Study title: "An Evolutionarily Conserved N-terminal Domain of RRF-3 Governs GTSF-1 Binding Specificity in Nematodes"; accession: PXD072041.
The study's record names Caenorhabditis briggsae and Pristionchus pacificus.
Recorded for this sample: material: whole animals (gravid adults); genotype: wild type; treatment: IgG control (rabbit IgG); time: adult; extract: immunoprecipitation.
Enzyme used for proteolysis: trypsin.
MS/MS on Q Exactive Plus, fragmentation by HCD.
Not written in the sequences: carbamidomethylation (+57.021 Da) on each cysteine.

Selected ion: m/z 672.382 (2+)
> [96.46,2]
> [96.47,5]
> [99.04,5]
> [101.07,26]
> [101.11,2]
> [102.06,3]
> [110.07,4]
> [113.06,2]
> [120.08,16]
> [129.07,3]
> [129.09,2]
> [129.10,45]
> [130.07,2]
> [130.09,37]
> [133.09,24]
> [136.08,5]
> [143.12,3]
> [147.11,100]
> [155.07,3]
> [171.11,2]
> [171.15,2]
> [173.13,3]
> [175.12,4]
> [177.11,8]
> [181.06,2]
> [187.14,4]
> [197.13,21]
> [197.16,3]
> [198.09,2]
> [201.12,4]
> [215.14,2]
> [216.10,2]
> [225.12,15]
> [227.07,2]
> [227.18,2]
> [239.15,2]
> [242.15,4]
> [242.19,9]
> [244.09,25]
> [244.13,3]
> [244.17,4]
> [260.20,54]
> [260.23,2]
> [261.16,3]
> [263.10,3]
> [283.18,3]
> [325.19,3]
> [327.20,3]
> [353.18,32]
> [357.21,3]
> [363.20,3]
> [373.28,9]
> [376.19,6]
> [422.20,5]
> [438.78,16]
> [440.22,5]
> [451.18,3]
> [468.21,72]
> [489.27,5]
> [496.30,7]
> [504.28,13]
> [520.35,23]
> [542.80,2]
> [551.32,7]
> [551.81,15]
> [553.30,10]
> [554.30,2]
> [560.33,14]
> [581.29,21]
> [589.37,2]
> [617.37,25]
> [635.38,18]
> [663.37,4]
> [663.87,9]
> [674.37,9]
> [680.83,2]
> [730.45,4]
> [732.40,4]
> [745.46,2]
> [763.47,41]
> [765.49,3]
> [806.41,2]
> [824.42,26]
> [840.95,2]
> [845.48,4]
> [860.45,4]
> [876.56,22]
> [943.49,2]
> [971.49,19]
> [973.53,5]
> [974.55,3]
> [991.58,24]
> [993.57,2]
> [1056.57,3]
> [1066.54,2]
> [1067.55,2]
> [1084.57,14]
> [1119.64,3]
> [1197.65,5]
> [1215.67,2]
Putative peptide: (pyro)-QIQDIKDFLLK
Match confidence: 99%
Chemical formula: C63H102N14O18
Cleavages seen: 9 of 10
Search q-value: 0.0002
Residues the ladder does not order: Q1-I2
Peaks accounted for: y1 147.11, y2 260.20, y3 373.28, y4 520.35, y5 635.38, y6 763.47, y7 876.56, y7++ 438.78, y8 991.58, y8++ 496.30, y9 1119.64, y9++ 560.33, b2 225.12, b3 353.18, b4 468.21, b5 581.29, b7 824.42, b8 971.49, b9 1084.57, b10 1197.65, y1-H2O 129.10, y1-NH3 130.09, y2-H2O 242.19, y5-H2O 617.37, y6-H2O 745.46, y8-NH3 974.55, y9-H2O++ 551.32, y9-NH3++ 551.81, b4-NH3 451.18, b9-NH3 1067.55, a2 197.13, a3 325.19, a4 440.22, a5 553.30, a8 943.49, prec-H2O++ 663.37, prec-NH3++ 663.87, internal QD-CO 216.10, internal LL 227.18, internal IQ 242.15, internal QD 244.09, internal KD 244.13, internal FL 261.16, internal DF 263.10, internal DIK 357.21, internal DFL 376.19, internal DFLL 489.27, internal IKDF 504.28, Q immonium 101.07, K immonium 101.11, F immonium 120.08